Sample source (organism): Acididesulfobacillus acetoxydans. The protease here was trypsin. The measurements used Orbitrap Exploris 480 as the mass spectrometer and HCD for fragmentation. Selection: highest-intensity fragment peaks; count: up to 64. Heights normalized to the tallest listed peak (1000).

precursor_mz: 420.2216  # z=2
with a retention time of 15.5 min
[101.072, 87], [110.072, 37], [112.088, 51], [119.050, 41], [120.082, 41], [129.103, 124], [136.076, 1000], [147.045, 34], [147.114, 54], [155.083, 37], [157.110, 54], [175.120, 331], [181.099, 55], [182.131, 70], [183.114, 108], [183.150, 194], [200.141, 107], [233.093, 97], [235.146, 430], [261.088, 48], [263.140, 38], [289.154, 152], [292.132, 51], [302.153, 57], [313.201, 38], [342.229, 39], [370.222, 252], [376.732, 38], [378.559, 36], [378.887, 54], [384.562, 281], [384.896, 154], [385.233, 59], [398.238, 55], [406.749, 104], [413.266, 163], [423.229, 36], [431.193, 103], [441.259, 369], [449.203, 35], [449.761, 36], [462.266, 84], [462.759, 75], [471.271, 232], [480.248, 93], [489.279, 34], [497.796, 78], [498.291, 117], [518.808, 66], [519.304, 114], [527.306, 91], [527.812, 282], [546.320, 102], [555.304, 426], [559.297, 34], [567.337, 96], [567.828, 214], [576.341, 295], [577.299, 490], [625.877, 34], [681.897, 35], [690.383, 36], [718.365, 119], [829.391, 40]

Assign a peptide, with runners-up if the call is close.
#1 YVPGFEK 95%

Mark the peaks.
m/z 147.114: y1
m/z 423.229: y3
m/z 480.248: y4
m/z 577.299: y5
m/z 289.154: y5(2+)
m/z 263.140: b2
m/z 129.103: y1-H2O
m/z 559.297: y5-H2O
m/z 235.146: a2
m/z 302.153: PGF internal
m/z 431.193: PGFE internal
m/z 120.082: immonium F
m/z 136.076: immonium Y
Likely co-fragmented peptide: RVGGANYQVPIEVRPERR, charge 5, m/z 420.04; its peaks: y1 175.120, b3 313.201, b4 370.222, b5 441.259, b6 555.304, b7 718.365